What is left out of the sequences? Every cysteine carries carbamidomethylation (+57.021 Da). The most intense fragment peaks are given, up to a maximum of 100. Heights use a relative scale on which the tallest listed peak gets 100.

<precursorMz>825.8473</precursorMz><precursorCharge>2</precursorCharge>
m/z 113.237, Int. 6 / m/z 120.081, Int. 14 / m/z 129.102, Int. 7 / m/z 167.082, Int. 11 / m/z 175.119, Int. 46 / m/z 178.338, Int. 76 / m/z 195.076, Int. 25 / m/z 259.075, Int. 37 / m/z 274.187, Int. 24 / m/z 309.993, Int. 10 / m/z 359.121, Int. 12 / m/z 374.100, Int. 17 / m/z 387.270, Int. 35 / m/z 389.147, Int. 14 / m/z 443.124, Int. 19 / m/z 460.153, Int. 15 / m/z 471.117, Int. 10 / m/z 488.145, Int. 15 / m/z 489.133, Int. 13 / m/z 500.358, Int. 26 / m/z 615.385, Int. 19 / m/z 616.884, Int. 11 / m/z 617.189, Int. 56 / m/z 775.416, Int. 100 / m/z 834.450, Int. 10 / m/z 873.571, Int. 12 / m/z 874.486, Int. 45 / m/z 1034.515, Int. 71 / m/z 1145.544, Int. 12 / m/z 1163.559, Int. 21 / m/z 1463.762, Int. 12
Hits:
1. (pyro)-QM(ox)DNECVCDLLVR [almost certain]
Monoisotopic mass: 1649.6848 Da; Matched intensity: 75%; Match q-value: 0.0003; Neutral mass: 1649.680 Da
Peaks accounted for:
m/z 175.119: y1 +R
m/z 274.187: y2 +V
m/z 387.270: y3 +L
m/z 500.358: y4 +L
m/z 615.385: y5 +D
m/z 775.416: y6 +C
m/z 874.486: y7 +V
m/z 1034.515: y8 +C
m/z 1163.559: y9 +E
m/z 259.075: b2 +(pyro)-QM(ox)
m/z 374.100: b3 +D
m/z 488.145: b4 +N
m/z 617.189: b5 +E
m/z 1145.544: y9-H2O
m/z 195.076: b2-CH4SO
m/z 471.117: b4-NH3
m/z 460.153: a4
m/z 359.121: DNE internal
m/z 389.147: ECV internal

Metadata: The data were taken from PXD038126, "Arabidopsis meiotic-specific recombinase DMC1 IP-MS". Biological source: Arabidopsis thaliana. Digestion enzyme: trypsin. Fragmentation: HCD; instrument: Orbitrap Fusion Lumos.